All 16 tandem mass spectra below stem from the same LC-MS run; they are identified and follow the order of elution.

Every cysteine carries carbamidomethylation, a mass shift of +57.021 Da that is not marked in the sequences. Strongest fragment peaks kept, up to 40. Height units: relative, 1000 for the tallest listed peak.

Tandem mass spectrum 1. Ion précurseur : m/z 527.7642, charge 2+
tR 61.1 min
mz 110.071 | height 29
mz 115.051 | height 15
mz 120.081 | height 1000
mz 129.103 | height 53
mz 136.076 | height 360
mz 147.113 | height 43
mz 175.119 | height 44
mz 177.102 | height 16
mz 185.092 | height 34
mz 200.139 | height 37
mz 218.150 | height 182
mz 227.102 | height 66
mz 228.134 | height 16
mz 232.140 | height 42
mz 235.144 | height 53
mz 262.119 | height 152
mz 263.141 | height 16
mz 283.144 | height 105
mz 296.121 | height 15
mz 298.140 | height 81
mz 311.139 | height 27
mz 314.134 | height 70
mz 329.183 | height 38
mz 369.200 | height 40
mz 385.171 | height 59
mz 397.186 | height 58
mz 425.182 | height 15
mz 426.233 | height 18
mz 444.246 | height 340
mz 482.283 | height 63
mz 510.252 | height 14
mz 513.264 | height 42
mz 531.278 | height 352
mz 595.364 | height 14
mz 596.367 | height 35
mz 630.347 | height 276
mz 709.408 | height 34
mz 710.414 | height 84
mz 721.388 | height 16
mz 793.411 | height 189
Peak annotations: 147.113 -> y1, 218.150 -> y2, 444.246 -> y4, 531.278 -> y5, 630.347 -> y6, 793.411 -> y7, 115.051 -> b2, 262.119 -> b3, 425.182 -> b4, 129.103 -> y1-H2O, 200.139 -> y2-H2O, 329.183 -> y3-H2O, 426.233 -> y4-H2O, 513.264 -> y5-H2O, 397.186 -> a4, 185.092 -> internal SP, 227.102 -> internal PE, 235.144 -> internal YV-CO, 263.141 -> internal YV, 283.144 -> internal FY-CO, 298.140 -> internal PEA, 311.139 -> internal FY, 314.134 -> internal SPE, 385.171 -> internal SPEA, 120.081 -> imm. F, 136.076 -> imm. Y
Candidate: GGFYVSPEAK, 0.99
Elemental formula: C49H71N11O15 | Matched intensity: 89% | Cleavages seen: 7 of 9 | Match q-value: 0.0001

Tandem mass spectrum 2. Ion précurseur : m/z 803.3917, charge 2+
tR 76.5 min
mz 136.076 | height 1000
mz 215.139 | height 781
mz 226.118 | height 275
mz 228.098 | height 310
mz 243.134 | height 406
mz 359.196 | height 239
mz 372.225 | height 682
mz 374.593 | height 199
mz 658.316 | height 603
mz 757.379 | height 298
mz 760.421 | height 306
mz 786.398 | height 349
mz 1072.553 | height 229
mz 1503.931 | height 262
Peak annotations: 372.225 -> y3, 658.316 -> y6, 757.379 -> y7, 243.134 -> b2, 215.139 -> a2, 226.118 -> internal PQ, 136.076 -> imm. Y
Candidate: EIYENSLVDGNPQK, 0.90
Elemental formula: C69H108N18O26 | Matched intensity: 68% | Cleavages seen: 4 of 13 | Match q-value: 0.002

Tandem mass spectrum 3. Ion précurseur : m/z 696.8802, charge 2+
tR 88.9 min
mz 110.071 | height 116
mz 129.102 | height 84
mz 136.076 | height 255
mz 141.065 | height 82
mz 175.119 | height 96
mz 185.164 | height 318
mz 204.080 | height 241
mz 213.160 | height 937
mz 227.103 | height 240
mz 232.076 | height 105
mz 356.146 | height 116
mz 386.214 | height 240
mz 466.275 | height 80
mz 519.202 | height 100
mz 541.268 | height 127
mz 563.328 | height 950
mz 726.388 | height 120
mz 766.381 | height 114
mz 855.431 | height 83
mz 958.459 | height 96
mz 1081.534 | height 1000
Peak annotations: 175.119 -> y1, 466.275 -> y4, 563.328 -> y5, 726.388 -> y6, 855.431 -> y7, 1081.534 -> y9, 541.268 -> y9 2+, 213.160 -> b2, 185.164 -> a2, 227.103 -> internal PE, 356.146 -> internal PEE, 136.076 -> imm. Y
Candidate: VLVPEEYPPPPR, 0.99
Elemental formula: C66H101N15O18 | Matched intensity: 79% | Cleavages seen: 7 of 11 | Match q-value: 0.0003

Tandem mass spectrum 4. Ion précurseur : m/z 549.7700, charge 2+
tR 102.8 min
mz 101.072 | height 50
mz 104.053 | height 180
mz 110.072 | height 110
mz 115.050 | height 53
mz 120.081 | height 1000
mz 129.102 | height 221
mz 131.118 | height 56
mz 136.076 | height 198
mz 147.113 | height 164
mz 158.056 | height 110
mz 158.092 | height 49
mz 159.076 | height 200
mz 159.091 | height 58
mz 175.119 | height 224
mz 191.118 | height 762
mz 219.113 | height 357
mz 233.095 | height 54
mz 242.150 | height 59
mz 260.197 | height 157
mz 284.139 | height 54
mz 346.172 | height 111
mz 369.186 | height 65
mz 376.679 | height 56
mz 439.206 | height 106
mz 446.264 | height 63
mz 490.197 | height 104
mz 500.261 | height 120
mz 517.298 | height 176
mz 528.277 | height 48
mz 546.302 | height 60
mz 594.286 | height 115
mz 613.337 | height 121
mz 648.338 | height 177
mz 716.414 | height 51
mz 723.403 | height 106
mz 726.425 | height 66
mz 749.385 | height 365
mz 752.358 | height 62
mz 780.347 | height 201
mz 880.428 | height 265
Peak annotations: 147.113 -> y1, 260.197 -> y2, 446.264 -> y4, 517.298 -> y5, 648.338 -> y6, 749.385 -> y7, 880.428 -> y8, 219.113 -> b2, 129.102 -> y1-H2O, 191.118 -> a2, 233.095 -> internal MT, 104.053 -> imm. M, 120.081 -> imm. F
Candidate: AFMTMAGEIK, 0.99
Elemental formula: C48H79N11O14S2 | Matched intensity: 60% | Cleavages seen: 7 of 9 | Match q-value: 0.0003

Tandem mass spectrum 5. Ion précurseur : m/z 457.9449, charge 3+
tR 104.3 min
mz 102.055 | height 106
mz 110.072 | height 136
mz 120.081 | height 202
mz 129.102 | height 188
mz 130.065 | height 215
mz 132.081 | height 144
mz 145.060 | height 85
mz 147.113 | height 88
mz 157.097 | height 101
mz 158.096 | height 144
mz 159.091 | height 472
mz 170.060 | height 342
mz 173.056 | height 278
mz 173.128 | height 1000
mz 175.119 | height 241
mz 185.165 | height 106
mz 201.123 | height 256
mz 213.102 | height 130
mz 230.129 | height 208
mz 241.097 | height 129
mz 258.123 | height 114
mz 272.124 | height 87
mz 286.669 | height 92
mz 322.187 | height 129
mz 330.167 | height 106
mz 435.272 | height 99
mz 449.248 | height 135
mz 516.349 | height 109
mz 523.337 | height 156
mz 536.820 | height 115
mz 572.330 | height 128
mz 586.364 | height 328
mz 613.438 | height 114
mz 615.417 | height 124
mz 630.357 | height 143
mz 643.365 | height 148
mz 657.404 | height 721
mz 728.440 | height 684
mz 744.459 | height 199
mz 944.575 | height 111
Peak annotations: 147.113 -> y1, 516.349 -> y4, 615.417 -> y5, 744.459 -> y6, 944.575 -> y8, 536.820 -> y10 2+, 201.123 -> b2, 129.102 -> y1-H2O, 173.128 -> a2, 330.167 -> internal SLE, 102.055 -> imm. E
Candidate: SIVGASLEVIQKK, 0.99
Elemental formula: C61H110N16O19 | Matched intensity: 29% | Cleavages seen: 7 of 12 | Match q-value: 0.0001

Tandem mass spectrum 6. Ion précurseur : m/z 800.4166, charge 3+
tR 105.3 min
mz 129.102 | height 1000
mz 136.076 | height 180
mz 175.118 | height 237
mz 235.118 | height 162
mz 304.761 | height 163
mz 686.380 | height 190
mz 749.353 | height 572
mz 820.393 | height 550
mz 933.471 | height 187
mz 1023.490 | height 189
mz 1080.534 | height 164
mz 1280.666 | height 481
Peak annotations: 175.118 -> y1, 749.353 -> y6, 820.393 -> y7, 933.471 -> y8, 1280.666 -> y11, 235.118 -> internal PH, 136.076 -> imm. Y
Candidate: KLITEADGYQPHLIAPEQGYR, 0.90
Elemental formula: C108H167N29O33 | Matched intensity: 58% | Cleavages seen: 5 of 20 | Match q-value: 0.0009

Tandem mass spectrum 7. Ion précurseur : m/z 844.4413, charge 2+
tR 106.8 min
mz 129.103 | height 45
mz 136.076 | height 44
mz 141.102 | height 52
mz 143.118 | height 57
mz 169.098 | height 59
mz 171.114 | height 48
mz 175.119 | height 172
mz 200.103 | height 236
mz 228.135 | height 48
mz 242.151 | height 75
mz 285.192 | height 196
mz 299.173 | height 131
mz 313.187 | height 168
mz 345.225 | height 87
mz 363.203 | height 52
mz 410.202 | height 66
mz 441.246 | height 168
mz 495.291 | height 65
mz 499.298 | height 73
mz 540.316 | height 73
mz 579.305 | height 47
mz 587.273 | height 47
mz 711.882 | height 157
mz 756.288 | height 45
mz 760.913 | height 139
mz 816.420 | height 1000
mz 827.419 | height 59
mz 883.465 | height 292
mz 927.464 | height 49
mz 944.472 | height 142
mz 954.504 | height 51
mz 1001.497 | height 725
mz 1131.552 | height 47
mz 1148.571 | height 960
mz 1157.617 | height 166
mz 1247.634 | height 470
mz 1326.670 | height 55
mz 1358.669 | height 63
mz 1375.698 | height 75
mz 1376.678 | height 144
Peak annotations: 175.119 -> y1, 345.225 -> y3, 816.420 -> y8, 944.472 -> y9, 1001.497 -> y10, 1148.571 -> y11, 1247.634 -> y12, 1375.698 -> y13, 200.103 -> b3, 313.187 -> b4, 441.246 -> b5, 540.316 -> b6, 1131.552 -> y11-NH3, 1358.669 -> y13-NH3, 285.192 -> a4, 141.102 -> internal PA-CO, 143.118 -> internal GL-CO, 169.098 -> internal PA, 171.114 -> internal GL, 228.135 -> internal QV, 242.151 -> internal LQ, 299.173 -> internal GLQ
Candidate: AAGLQVFGQPASTDVAR, 0.99
Elemental formula: C73H118N22O24 | Matched intensity: 76% | Cleavages seen: 9 of 16 | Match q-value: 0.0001

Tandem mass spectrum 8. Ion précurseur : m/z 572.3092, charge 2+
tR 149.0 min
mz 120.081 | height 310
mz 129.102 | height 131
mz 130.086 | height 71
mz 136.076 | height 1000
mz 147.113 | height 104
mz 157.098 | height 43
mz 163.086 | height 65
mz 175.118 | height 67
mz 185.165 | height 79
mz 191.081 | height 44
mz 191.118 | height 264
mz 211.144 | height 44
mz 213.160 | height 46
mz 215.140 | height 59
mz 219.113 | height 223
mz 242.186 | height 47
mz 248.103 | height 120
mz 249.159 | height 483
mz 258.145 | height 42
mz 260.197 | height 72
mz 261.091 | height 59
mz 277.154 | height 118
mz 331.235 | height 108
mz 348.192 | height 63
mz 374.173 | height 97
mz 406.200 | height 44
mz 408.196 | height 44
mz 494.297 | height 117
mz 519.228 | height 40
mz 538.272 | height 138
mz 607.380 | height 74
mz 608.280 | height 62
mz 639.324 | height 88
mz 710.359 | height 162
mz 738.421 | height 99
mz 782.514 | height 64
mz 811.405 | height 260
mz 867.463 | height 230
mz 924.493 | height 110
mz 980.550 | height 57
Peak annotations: 147.113 -> y1, 260.197 -> y2, 331.235 -> y3, 494.297 -> y4, 607.380 -> y5, 738.421 -> y6, 867.463 -> y7, 980.550 -> y8, 277.154 -> b2, 406.200 -> b3, 129.102 -> y1-H2O, 130.086 -> y1-NH3, 242.186 -> y2-H2O, 519.228 -> b4-H2O, 249.159 -> a2, 261.091 -> internal EM, 348.192 -> internal LYA, 374.173 -> internal LEM, 408.196 -> internal MLY, 136.076 -> imm. Y
Candidate: YLEMLYALK, 0.99
Elemental formula: C55H86N10O14S | Matched intensity: 57% | Cleavages seen: 8 of 8 | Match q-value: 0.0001

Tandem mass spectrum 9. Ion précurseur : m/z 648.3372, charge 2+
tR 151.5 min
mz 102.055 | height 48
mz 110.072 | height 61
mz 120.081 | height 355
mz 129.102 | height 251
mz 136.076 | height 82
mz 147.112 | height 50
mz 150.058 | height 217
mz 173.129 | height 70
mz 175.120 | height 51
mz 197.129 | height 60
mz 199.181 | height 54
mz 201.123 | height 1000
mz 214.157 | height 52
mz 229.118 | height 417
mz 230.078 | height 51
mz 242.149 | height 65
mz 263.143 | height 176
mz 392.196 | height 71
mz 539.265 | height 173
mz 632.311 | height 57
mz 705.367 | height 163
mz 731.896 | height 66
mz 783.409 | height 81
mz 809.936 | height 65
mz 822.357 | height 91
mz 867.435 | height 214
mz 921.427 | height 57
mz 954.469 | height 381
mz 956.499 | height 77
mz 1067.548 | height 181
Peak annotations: 147.112 -> y1, 392.196 -> y3, 539.265 -> y4, 867.435 -> y8, 954.469 -> y9, 1067.548 -> y10, 229.118 -> b2, 129.102 -> y1-H2O, 201.123 -> a2, 120.081 -> imm. F
Candidate: DILSGSAIFNMK, 0.99
Elemental formula: C57H94N14O18S | Matched intensity: 65% | Cleavages seen: 6 of 11 | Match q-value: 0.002

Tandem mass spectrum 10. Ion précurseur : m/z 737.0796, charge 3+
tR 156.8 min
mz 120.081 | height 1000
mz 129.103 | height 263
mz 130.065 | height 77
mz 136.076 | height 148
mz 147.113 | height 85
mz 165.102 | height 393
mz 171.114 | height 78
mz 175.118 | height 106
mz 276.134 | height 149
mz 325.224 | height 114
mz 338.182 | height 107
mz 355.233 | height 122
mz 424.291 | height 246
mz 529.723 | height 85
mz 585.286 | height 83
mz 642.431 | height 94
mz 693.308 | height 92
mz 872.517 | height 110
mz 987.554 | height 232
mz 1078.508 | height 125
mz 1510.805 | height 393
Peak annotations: 175.118 -> y1, 642.431 -> y5, 872.517 -> y7, 987.554 -> y8, 1510.805 -> y13, 276.134 -> b2, 325.224 -> internal PVK, 355.233 -> internal IQI, 424.291 -> internal PVKV, 120.081 -> imm. F
Candidate: FQPVKVPEPTVDETIQILR, 0.90
Elemental formula: C101H165N25O30 | Matched intensity: 63% | Cleavages seen: 6 of 18 | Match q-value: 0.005

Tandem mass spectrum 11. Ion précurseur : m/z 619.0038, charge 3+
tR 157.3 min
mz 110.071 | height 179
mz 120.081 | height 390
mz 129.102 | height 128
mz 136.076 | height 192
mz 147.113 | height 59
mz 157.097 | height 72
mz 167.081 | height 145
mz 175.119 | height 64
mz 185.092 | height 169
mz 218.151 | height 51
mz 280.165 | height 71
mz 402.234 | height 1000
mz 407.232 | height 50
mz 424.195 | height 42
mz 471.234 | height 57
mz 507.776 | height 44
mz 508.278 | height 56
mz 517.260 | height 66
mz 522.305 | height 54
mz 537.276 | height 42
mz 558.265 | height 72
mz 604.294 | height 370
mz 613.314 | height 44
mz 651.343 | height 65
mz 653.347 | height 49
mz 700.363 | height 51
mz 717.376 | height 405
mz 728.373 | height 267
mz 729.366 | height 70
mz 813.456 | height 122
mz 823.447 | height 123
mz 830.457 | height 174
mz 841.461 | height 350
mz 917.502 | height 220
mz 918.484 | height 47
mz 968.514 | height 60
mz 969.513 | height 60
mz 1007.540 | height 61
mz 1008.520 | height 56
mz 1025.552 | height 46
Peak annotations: 147.113 -> y1, 218.151 -> y2, 402.234 -> y4, 517.260 -> y5, 604.294 -> y6, 717.376 -> y7, 830.457 -> y8, 917.502 -> y9, 507.776 -> y10 2+, 471.234 -> b4, 558.265 -> b5, 728.373 -> b7, 841.461 -> b8, 1025.552 -> b10, 129.102 -> y1-H2O, 653.347 -> b6-H2O, 823.447 -> b8-H2O, 1007.540 -> b10-H2O, 813.456 -> a8, 157.097 -> internal PS-CO, 167.081 -> internal PS-H2O, 185.092 -> internal PS, 110.071 -> imm. H, 120.081 -> imm. F
Candidate: FSVHSLGLPSLLSDPSAK, 0.99
Elemental formula: C84H135N21O26 | Matched intensity: 82% | Cleavages seen: 12 of 17 | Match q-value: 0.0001

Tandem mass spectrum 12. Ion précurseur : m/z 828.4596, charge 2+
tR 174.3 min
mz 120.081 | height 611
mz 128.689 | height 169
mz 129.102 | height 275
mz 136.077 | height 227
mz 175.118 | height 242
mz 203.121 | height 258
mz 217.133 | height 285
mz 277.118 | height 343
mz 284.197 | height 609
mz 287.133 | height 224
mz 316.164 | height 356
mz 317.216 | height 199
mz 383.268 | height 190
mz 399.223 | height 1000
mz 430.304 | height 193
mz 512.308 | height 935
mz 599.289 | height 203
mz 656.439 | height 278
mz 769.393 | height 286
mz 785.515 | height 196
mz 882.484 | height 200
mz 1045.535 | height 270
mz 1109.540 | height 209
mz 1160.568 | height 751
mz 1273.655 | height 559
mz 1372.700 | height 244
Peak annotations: 175.118 -> y1, 599.289 -> y5, 769.393 -> y7, 882.484 -> y8, 1045.535 -> y9, 1160.568 -> y10, 1273.655 -> y11, 284.197 -> b3, 383.268 -> b4, 287.133 -> y2-NH3, 136.077 -> imm. Y
Candidate: GLIVLDYLVAHGTER, 0.99
Elemental formula: C75H122N20O22 | Matched intensity: 40% | Cleavages seen: 8 of 14 | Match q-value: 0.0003

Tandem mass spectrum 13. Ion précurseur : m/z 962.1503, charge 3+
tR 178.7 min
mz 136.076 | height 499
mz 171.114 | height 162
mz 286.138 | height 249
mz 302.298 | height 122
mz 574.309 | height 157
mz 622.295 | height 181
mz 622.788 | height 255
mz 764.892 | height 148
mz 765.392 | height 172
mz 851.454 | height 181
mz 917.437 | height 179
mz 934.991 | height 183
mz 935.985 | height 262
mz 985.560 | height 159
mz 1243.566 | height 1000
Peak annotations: 574.309 -> y4, 917.437 -> y7, 1243.566 -> y10, 622.295 -> y10 2+, 171.114 -> b2, 286.138 -> b3, 764.892 -> b14 2+, 136.076 -> imm. Y, 765.392 -> b14 2+ iso1
Candidate: GLDIPHVAHVINFDLPNDIDDYVHR, 0.90
Elemental formula: C130H194N36O39 | Matched intensity: 70% | Cleavages seen: 6 of 24 | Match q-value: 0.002

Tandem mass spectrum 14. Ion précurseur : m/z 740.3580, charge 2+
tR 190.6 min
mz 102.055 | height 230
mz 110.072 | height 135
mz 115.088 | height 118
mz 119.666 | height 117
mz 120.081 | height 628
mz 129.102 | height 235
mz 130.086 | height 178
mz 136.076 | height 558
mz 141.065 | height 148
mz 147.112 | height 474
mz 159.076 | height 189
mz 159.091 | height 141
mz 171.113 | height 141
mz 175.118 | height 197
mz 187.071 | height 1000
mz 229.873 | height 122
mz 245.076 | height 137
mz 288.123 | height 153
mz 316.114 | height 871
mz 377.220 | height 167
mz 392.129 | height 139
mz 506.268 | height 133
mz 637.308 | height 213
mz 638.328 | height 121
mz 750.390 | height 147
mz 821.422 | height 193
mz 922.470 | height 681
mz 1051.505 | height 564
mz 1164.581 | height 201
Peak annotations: 147.112 -> y1, 377.220 -> y3, 506.268 -> y4, 637.308 -> y5, 750.390 -> y6, 821.422 -> y7, 922.470 -> y8, 1051.505 -> y9, 1164.581 -> y10, 187.071 -> b2, 316.114 -> b3, 129.102 -> y1-H2O, 130.086 -> y1-NH3, 638.328 -> y11-H2O 2+, 159.076 -> a2, 288.123 -> a3, 245.076 -> internal DE, 392.129 -> internal MEM, 102.055 -> imm. E
Candidate: ADELETALMEMVK, 0.99
Elemental formula: C62H106N14O23S2 | Matched intensity: 72% | Cleavages seen: 10 of 12 | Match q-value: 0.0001

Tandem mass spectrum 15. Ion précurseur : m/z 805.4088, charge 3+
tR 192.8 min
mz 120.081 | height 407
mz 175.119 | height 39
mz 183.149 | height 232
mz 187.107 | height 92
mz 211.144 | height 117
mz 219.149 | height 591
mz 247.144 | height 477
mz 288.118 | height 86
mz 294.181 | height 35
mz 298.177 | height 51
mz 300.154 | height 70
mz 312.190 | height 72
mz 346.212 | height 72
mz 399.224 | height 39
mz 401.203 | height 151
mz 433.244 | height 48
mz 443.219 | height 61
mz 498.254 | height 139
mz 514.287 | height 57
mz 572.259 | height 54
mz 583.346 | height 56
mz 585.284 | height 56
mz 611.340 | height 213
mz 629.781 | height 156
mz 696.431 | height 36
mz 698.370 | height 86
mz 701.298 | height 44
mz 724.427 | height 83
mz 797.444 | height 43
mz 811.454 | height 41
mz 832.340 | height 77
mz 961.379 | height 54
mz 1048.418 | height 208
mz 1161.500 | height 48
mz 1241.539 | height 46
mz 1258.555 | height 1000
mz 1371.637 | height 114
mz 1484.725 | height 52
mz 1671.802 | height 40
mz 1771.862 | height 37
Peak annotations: 175.119 -> y1, 443.219 -> y3, 572.259 -> y4, 701.298 -> y5, 832.340 -> y6, 961.379 -> y7, 1048.418 -> y8, 1161.500 -> y9, 1258.555 -> y10, 629.781 -> y10 2+, 1371.637 -> y11, 1484.725 -> y12, 247.144 -> b2, 346.212 -> b3, 433.244 -> b4, 219.149 -> a2, 183.149 -> internal PI-CO, 187.107 -> internal VS, 211.144 -> internal PI, 288.118 -> internal TGE, 294.181 -> internal PIT-H2O, 298.177 -> internal SPI, 300.154 -> internal GEL, 312.190 -> internal PIT, 399.224 -> internal SPIT, 401.203 -> internal ITGE, 498.254 -> internal PITGE, 611.340 -> internal PITGEL, 120.081 -> imm. F
Candidate: FVVSPITGELIPISEMEEHMR, 0.99
Elemental formula: C107H172N26O33S2 | Matched intensity: 89% | Cleavages seen: 14 of 20 | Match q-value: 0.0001

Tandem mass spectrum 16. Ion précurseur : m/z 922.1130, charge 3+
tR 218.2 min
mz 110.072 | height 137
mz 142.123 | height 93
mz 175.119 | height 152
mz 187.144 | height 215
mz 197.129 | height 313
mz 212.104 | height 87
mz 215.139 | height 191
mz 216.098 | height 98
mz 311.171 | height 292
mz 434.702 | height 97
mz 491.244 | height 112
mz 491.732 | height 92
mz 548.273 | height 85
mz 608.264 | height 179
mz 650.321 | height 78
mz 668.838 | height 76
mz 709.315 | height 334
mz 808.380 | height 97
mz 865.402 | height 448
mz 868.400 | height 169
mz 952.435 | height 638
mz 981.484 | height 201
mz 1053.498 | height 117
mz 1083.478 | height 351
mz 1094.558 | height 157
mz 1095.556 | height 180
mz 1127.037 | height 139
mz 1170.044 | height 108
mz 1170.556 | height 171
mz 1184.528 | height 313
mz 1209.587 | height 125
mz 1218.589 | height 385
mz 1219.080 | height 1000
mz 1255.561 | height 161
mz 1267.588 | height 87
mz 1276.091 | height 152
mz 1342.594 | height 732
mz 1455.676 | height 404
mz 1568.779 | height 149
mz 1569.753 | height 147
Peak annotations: 175.119 -> y1, 608.264 -> y4, 709.315 -> y5, 808.380 -> y6, 865.402 -> y7, 952.435 -> y8, 1083.478 -> y9, 1184.528 -> y10, 1255.561 -> y11, 1342.594 -> y12, 1455.676 -> y13, 1170.044 -> y21 2+, 1218.589 -> y22 2+, 215.139 -> b2, 197.129 -> b2-H2O, 311.171 -> b3-H2O, 187.144 -> a2, 212.104 -> internal NP, 216.098 -> internal TN, 110.072 -> imm. H, 1219.080 -> y22 2+ iso1
Candidate: LTNPSFGDLNHLISATMSGVTCCLR, 0.99
Elemental formula: C116H190N34O38S3 | Matched intensity: 73% | Cleavages seen: 14 of 24 | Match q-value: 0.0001

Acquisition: The enzyme used for digestion was trypsin. Instrument = Q Exactive.